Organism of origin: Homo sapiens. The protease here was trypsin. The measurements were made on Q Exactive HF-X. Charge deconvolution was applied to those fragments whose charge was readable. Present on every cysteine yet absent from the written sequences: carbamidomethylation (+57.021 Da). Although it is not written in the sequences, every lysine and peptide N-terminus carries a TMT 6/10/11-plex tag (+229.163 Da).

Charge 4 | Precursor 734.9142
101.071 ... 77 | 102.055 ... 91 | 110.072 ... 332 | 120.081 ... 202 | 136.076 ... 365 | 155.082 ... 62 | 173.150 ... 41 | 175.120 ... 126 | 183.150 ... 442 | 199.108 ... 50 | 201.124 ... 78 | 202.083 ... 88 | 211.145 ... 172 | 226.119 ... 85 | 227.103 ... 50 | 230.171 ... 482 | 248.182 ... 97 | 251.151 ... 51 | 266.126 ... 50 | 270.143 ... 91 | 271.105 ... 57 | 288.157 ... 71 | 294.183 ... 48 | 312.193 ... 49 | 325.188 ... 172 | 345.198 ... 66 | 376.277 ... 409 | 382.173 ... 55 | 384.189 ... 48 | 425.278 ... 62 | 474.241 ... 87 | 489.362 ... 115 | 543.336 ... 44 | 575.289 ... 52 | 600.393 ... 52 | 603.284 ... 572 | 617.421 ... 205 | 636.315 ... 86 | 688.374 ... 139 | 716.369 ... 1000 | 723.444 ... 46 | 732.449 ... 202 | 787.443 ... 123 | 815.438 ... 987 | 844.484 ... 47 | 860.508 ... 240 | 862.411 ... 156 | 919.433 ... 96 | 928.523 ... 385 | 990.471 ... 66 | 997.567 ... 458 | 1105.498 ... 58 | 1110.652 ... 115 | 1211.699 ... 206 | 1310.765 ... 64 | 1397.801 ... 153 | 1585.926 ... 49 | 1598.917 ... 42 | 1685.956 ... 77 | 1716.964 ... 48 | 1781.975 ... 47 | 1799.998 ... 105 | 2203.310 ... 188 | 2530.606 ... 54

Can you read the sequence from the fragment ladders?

The neutral mass is 2935.628 Da for the 4+ precursor at m/z 734.9142.

y series, reading in from the C-terminus, initial value water plus a proton (19.018):
y1 376.277: +357.259 = K(+229.16)
y2 489.362: +113.085 = L/I
y3 617.421: +128.059 = Q
y4 732.449: +115.028 = D
y5 860.508: +128.059 = Q
y6 997.567: +137.059 = H
y7 1110.652: +113.085 = L/I
y8 1211.699: +101.047 = T
y9 1310.765: +99.066 = V
y10 1397.801: +87.036 = S
Step from the last y ion to MH+: 1538.83 = an open gap

The b series is read from the N-terminus and starts from a proton (1.007):
b1 345.198: +344.191 = D with the terminal +229.16
b2 474.241: +129.043 = E
b3 603.284: +129.043 = E
b4 716.369: +113.085 = L/I
b5 815.438: +99.069 = V
b6 928.523: +113.085 = L/I

From b 928.523, y 1397.801 and the neutral mass: 611.32 = an open gap

Result: DEELVL<gap 611.32>SVTLHQDQLK, incomplete where a mass is shown. L is written for L/I.

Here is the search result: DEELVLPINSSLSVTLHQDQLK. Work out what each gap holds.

611.32 Da is PINSSL, whose residues add up to 611.328.
Total: 2935.627 Da calculated, 2935.628 Da from the precursor.

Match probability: 99%
What each peak is: Imm-Q (101.071), Imm-E (102.055), Imm-H (110.072), internal LP-CO (183.150), internal SL (201.124), internal NS (202.083), internal LP (211.145), intact tag (230.171), internal LH (251.151), internal HQ (266.126), internal SSL (288.157), internal PIN (325.188), b1 (345.198), y1 (376.277), b2 (474.241), y2 (489.362), a3 (575.289), y3-NH3 (600.393), b3 (603.284), y3 (617.421), a4 (688.374), b4 (716.369), y4 (732.449), a5 (787.443), b5 (815.438), y5 (860.508), b6 (928.523), y6 (997.567), y7 (1110.652), y8 (1211.699), y9 (1310.765), y10 (1397.801), y14-NH3 (1781.975)